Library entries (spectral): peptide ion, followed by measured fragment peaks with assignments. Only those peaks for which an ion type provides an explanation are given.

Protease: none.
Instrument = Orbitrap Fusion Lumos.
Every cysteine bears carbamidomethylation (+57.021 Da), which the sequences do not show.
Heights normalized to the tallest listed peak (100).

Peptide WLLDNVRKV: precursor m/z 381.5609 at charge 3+
  m/z = 159.091; abundance = 47; ion = imm W
  m/z = 201.123; abundance = 4; ion = LD-CO internal
  m/z = 229.118; abundance = 6; ion = LD internal
  m/z = 230.077; abundance = 5; ion = DN internal
  m/z = 246.181; abundance = 2; ion = y2+
  m/z = 272.175; abundance = 9; ion = a2+
  m/z = 299.688; abundance = 2; ion = y5-NH3++
  m/z = 300.171; abundance = 3; ion = b2+
  m/z = 308.200; abundance = 7; ion = y5++
  m/z = 375.885; abundance = 3; ion = parent-NH3+++
  m/z = 385.257; abundance = 3; ion = a3+
  m/z = 402.282; abundance = 13; ion = y3+
  m/z = 501.351; abundance = 9; ion = y4+
  m/z = 598.370; abundance = 6; ion = y5-NH3+
  m/z = 615.393; abundance = 29; ion = y5+
  m/z = 713.400; abundance = 10; ion = y6-NH3+
  m/z = 730.420; abundance = 100; ion = y6+
  m/z = 741.396; abundance = 4; ion = b6+
  m/z = 843.502; abundance = 52; ion = y7+
Certainty: 0.99

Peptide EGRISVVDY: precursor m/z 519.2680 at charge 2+
  m/z = 136.075; abundance = 41; ion = imm Y
  m/z = 182.081; abundance = 81; ion = y1+
  m/z = 187.107; abundance = 3; ion = SV internal
  m/z = 215.102; abundance = 11; ion = VD internal
  m/z = 279.097; abundance = 9; ion = y2-H2O+
  m/z = 297.107; abundance = 48; ion = y2+
  m/z = 343.171; abundance = 3; ion = b3+
  m/z = 525.277; abundance = 5; ion = b5-H2O+
  m/z = 543.286; abundance = 10; ion = b5+
  m/z = 614.359; abundance = 29; ion = a6+
  m/z = 624.344; abundance = 20; ion = b6-H2O+
  m/z = 642.355; abundance = 66; ion = b6+
  m/z = 713.428; abundance = 51; ion = a7+
  m/z = 723.413; abundance = 9; ion = b7-H2O+
  m/z = 741.423; abundance = 85; ion = b7+
  m/z = 856.448; abundance = 100; ion = b8+
Certainty: 0.99

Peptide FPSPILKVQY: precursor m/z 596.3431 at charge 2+
  m/z = 120.079; abundance = 26; ion = imm F
  m/z = 136.075; abundance = 7; ion = imm Y
  m/z = 157.097; abundance = 12; ion = PS-CO internal
  m/z = 182.080; abundance = 7; ion = y1+
  m/z = 183.149; abundance = 7; ion = PI-CO internal
  m/z = 185.091; abundance = 19; ion = PS internal
  m/z = 211.143; abundance = 6; ion = PI internal
  m/z = 217.133; abundance = 23; ion = a2+
  m/z = 228.133; abundance = 3; ion = VQ internal
  m/z = 242.185; abundance = 6; ion = LK internal
  m/z = 245.127; abundance = 24; ion = b2+
  m/z = 292.128; abundance = 5; ion = y2-H2O+
  m/z = 293.112; abundance = 6; ion = y2-NH3+
  m/z = 298.175; abundance = 6; ion = SPI internal
  m/z = 310.138; abundance = 3; ion = y2+
  m/z = 324.226; abundance = 5; ion = PIL internal
  m/z = 332.159; abundance = 15; ion = b3+
  m/z = 395.228; abundance = 3; ion = PSPI internal
  m/z = 409.206; abundance = 2; ion = y3+
  m/z = 411.258; abundance = 4; ion = SPIL internal
  m/z = 452.322; abundance = 6; ion = PILK internal
  m/z = 465.276; abundance = 3; ion = y8-H2O++
  m/z = 474.281; abundance = 3; ion = y8++
  m/z = 508.310; abundance = 4; ion = PSPIL internal
  m/z = 514.300; abundance = 3; ion = a5+
  m/z = 537.302; abundance = 10; ion = y4+
  m/z = 542.296; abundance = 2; ion = b5+
  m/z = 551.390; abundance = 16; ion = PILKV internal
  m/z = 636.403; abundance = 3; ion = PSPILK internal
  m/z = 650.384; abundance = 21; ion = y5+
  m/z = 655.379; abundance = 7; ion = b6+
  m/z = 679.448; abundance = 10; ion = PILKVQ internal
  m/z = 763.470; abundance = 10; ion = y6+
  m/z = 783.476; abundance = 2; ion = b7+
  m/z = 843.494; abundance = 3; ion = y7-NH3+
  m/z = 860.521; abundance = 100; ion = y7+
  m/z = 864.534; abundance = 8; ion = b8-H2O+
  m/z = 930.529; abundance = 3; ion = y8-NH3+
  m/z = 947.552; abundance = 29; ion = y8+
  m/z = 1044.608; abundance = 17; ion = y9+
Certainty: 0.99

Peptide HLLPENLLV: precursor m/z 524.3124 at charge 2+
  m/z = 110.071; abundance = 2; ion = imm H
  m/z = 118.086; abundance = 6; ion = y1+
  m/z = 213.159; abundance = 6; ion = y2-H2O+
  m/z = 231.170; abundance = 10; ion = y2+
  m/z = 251.149; abundance = 5; ion = b2+
  m/z = 295.667; abundance = 3; ion = b5++
  m/z = 341.144; abundance = 4; ion = PEN internal
  m/z = 343.683; abundance = 2; ion = b6-H2O++
  m/z = 346.223; abundance = 5; ion = b3-H2O+
  m/z = 364.233; abundance = 16; ion = b3+
  m/z = 409.230; abundance = 3; ion = b7++
  m/z = 454.229; abundance = 7; ion = LPEN internal
  m/z = 567.311; abundance = 4; ion = PENLL internal
  m/z = 590.328; abundance = 13; ion = b5+
  m/z = 666.385; abundance = 2; ion = y6-H2O+
  m/z = 676.375; abundance = 2; ion = a6+
  m/z = 684.391; abundance = 13; ion = y6+
  m/z = 704.370; abundance = 100; ion = b6+
  m/z = 789.460; abundance = 14; ion = a7+
  m/z = 800.435; abundance = 4; ion = b7-NH3+
  m/z = 817.454; abundance = 68; ion = b7+
  m/z = 930.532; abundance = 9; ion = b8+
Certainty: 0.99